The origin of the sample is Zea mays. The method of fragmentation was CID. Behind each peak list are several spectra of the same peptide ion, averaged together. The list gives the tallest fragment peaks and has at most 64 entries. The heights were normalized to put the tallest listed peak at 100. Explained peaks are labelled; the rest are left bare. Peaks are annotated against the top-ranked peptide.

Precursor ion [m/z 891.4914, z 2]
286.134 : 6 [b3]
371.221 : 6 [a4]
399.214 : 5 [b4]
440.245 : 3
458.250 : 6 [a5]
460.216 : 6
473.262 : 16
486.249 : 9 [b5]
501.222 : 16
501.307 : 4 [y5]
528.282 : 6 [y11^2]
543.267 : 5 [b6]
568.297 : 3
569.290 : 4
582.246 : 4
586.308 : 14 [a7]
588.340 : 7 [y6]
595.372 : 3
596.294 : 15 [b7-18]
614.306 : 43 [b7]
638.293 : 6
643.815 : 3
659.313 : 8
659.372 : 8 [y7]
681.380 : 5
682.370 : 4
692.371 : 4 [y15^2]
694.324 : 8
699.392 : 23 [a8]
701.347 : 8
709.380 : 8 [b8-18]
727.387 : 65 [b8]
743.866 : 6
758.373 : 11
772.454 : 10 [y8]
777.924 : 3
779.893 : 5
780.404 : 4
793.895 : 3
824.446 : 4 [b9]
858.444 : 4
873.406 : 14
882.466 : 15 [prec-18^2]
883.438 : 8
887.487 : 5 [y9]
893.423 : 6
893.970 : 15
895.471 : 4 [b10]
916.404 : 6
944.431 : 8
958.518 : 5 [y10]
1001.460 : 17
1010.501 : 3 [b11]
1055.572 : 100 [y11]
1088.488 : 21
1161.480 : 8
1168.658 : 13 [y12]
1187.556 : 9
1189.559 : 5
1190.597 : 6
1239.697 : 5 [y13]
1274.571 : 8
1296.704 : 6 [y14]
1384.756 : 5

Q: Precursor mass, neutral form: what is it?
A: Multiplying (m/z − 1.00728) by 2 gives a neutral mass of 1780.968 Da.

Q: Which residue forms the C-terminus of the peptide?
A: Residue: arginine (R).

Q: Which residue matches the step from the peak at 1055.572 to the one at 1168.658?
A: The gap equals 113.086 and corresponds to leucine or isoleucine (L/I), which has a residue mass of 113.084.

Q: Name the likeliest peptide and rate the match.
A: {"LN(deam)GLSGALPADLASAAALR": "99%"}

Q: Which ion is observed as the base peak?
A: m/z 1055.572 is labelled y11, which refers to the last 11 residues (PADLASAAALR), charge 1+.